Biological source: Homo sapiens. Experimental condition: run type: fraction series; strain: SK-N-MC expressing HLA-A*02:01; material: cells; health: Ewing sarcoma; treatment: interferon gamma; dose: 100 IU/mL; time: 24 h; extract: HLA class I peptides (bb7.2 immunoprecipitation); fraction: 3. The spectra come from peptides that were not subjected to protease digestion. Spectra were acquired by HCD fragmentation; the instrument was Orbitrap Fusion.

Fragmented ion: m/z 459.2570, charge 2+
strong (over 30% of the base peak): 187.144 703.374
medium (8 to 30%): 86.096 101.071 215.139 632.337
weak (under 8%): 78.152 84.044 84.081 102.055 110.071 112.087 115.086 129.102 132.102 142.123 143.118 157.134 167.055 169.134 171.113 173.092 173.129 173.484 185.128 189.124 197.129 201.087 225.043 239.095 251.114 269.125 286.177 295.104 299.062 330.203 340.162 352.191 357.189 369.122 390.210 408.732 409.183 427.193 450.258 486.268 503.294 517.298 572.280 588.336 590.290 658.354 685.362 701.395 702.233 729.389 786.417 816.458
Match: TLAERSAGL
Match probability: 99%
Share of listed intensity explained: 80%
Bond coverage: 7 of 8
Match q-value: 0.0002
Source protein: Serpin H1 (SERPINH1, P50454)
Position in protein: 42-50
Protein's organism: Homo sapiens
Observed mass: 916.499 Da
Stretches of unproven order: R5-S6
Assigned peaks: 132.102 y1; 189.124 y2; 503.294 y5; 632.337 y6; 703.374 y7; 352.191 y7^2+; 816.458 y8; 408.732 y8^2+; 215.139 b2; 286.177 b3; 658.354 b6; 729.389 b7; 786.417 b8; 171.113 y2-H2O; 486.268 y5-NH3; 685.362 y7-H2O; 197.129 b2-H2O; 187.144 a2; 701.395 a7; 157.134 internal LA-CO; 173.092 internal AE-CO; 185.128 internal LA; 201.087 internal AE; 357.189 internal AER; 84.044 imm. E-H2O; 86.096 imm. L/I; 102.055 imm. E; 112.087 imm. R-NH3